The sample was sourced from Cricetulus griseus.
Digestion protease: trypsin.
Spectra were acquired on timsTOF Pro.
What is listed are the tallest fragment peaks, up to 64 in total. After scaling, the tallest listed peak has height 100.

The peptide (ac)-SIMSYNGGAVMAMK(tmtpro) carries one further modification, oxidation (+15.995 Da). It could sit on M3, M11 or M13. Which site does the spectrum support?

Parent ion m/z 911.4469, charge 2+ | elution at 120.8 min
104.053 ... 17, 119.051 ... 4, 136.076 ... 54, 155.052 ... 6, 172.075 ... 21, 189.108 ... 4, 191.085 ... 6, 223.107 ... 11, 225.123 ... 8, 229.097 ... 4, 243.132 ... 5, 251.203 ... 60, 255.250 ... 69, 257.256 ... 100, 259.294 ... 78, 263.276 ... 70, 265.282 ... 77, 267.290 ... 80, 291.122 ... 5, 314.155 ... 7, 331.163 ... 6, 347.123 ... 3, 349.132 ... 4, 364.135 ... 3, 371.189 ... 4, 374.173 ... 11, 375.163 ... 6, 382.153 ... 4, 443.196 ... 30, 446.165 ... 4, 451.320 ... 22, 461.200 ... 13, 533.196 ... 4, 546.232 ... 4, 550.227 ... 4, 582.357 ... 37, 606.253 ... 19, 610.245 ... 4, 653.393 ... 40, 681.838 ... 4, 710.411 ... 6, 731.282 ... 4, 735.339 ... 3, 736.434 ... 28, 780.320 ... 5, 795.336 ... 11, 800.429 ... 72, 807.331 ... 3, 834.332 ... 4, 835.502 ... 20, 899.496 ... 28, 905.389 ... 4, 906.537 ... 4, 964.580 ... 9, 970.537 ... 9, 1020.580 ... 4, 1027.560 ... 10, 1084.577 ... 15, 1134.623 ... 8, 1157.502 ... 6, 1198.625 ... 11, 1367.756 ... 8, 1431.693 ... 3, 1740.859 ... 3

The peptide is (ac)-SIMSYNGGAVM(ox)AMK(tmtpro); the site is M11. Evidence: y2 at 582.357 and y3 at 653.393. Fits M11. Does not fit M13. Localization to M11 is in line with y4 at 800.429, y5 at 899.496 and y8 at 1084.577; localization to M3 is not.

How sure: 99%
Interpreted peaks:
104.053	M immonium
136.076	Y immonium
225.123	b2-H2O
243.132	b2
374.173	b3
443.196	b4-H2O
451.320	y1
461.200	b4
582.357	y2
606.253	b5-H2O
653.393	y3
736.434	y4-CH4SO
795.336	b7
800.429	y4
834.332	b8-H2O
835.502	y5-CH4SO
899.496	y5
905.389	b9-H2O
906.537	y6-CH4SO
970.537	y6
1020.580	y8-CH4SO
1027.560	y7
1084.577	y8
1134.623	y9-CH4SO
1198.625	y9
1431.693	y11-NH3